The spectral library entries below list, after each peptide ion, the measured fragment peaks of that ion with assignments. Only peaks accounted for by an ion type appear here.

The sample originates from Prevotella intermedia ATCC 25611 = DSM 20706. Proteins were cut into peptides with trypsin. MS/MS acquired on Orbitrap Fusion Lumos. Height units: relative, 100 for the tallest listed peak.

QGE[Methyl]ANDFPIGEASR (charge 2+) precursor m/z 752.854
101.070 10 a1
120.080 20 imm F
175.118 20 y1
186.087 7 b2
262.150 27 y2
272.124 11 GE[Methyl]A internal
311.135 8 b3-H2O
312.118 41 b3-NH3
329.145 11 b3
333.187 8 y3
519.251 18 y5
611.241 12 b6-H2O
612.227 13 b6-NH3
729.388 100 y7
743.849 34 parent-H2O 2+
744.350 34 parent-H2O 2+ iso1
876.456 51 y8
991.483 19 y9
1105.526 23 y10
1176.563 24 y11
1376.645 8 y13
Conf.: fairly confident

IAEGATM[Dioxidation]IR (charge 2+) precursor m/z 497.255
86.096 100 imm L/I
102.055 6 imm E
157.133 55 a2
159.076 3 EG-CO internal
173.092 8 AT internal
175.119 20 y1
185.128 49 b2
187.071 5 EG internal
201.087 9 AE internal
258.108 4 AEG internal
271.177 3 y2-NH3
276.644 3 y4 2+
288.203 7 y2
314.171 6 b3
331.668 3 y6-H2O 2+
451.233 10 y3
552.281 19 y4
623.317 11 y5
663.317 2 y6-NH3
680.339 66 y6
791.371 9 y7-H2O
809.381 89 y7
862.407 2 y8-H2O
880.417 65 y8
Conf.: fairly confident

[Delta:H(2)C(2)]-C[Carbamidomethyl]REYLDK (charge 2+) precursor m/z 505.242
84.080 49 imm K-NH3
86.096 40 imm L/I
88.039 8 imm D
129.102 96 y1-H2O
130.086 86 y1-NH3
136.075 22 imm Y
147.112 100 y1
262.140 53 y2
375.224 8 y3
412.223 10 y6 2+
496.735 8 parent-NH3 2+
607.265 11 a4
635.261 49 b4
720.349 36 a5
748.346 26 b5
863.372 72 b6
Conf.: fairly confident